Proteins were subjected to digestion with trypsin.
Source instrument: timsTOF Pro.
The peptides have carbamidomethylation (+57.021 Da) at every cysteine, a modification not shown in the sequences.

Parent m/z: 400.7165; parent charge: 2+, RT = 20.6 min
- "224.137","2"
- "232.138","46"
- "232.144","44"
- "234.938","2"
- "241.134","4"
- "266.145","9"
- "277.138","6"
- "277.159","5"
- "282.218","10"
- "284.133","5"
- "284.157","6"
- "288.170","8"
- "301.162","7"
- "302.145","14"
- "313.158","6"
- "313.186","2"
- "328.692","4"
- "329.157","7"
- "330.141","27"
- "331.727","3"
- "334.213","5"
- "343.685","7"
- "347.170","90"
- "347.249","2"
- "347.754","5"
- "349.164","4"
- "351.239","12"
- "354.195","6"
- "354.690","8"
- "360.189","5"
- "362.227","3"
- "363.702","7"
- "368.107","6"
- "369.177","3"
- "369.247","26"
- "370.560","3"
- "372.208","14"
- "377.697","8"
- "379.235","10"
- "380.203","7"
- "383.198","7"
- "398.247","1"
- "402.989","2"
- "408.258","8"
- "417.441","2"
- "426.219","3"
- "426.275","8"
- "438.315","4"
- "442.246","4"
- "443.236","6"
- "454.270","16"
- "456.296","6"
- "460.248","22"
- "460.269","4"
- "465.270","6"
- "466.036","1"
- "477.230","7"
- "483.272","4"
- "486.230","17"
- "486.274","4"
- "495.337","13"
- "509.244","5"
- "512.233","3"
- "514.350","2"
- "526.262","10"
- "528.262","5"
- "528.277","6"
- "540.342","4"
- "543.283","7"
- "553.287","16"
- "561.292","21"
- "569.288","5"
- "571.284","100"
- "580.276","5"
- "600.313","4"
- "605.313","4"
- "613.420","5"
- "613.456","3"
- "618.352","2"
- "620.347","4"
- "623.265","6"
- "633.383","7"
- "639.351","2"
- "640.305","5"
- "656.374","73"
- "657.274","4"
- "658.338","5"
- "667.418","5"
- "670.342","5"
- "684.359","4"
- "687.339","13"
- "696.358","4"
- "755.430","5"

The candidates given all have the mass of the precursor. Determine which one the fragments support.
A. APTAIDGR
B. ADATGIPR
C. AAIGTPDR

Candidate A: APTAIDGR. Ion matches (b and y): 6 for A, 0 for B and 1 for C.

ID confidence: fairly high, 85%
Peak labels: 347.170 is y3+; 232.138 is y2+; 330.141 is y3-NH3+; 460.248 is y4+; 454.270 is b5+; 266.145 is y5++; 329.157 is y3-H2O+; 569.288 is b6+; 442.246 is y4-H2O+